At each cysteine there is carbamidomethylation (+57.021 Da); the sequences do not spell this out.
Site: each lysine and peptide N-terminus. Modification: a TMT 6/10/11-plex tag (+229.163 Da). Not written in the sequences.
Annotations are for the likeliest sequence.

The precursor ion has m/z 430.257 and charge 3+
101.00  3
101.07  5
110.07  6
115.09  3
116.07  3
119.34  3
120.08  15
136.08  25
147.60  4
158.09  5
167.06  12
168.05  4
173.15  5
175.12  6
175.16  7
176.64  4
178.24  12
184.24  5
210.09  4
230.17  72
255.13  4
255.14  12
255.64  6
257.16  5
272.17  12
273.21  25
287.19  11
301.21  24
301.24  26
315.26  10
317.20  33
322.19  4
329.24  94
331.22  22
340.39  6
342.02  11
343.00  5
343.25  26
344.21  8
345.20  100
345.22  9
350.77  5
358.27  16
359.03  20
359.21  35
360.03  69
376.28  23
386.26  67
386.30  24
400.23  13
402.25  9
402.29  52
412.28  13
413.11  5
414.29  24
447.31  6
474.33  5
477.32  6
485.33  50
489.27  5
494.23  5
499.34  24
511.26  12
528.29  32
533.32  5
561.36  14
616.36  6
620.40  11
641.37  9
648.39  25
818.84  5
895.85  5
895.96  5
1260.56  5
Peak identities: 101.07: imm(Q), 136.08: imm(Y), 158.09: y1-NH3+, 175.12: y1+, 230.17: cleaved tag, 255.14: y2-NH3+, 272.17: y2+, 273.21: a1+, 301.21: b1+, 386.30: a2+, 400.23: y3+, 414.29: b2+, 485.33: b3+, 511.26: y4-NH3+, 528.29: y4+, 620.40: a4+, 641.37: y5+, 648.39: b4+
Best candidate: AIAYLQQPR - 99%
Elemental formula: C56[13C]4H98N15[15N]O15
Share of listed intensity explained: 30%
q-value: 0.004
Order taken from the database: none

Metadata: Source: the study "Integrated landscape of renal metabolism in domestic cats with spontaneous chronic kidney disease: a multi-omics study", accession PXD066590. Material from Felis catus was analysed. Conditions of this sample: material: kidney medulla. The sample was digested using trypsin. Spectra were acquired on Orbitrap Fusion Lumos.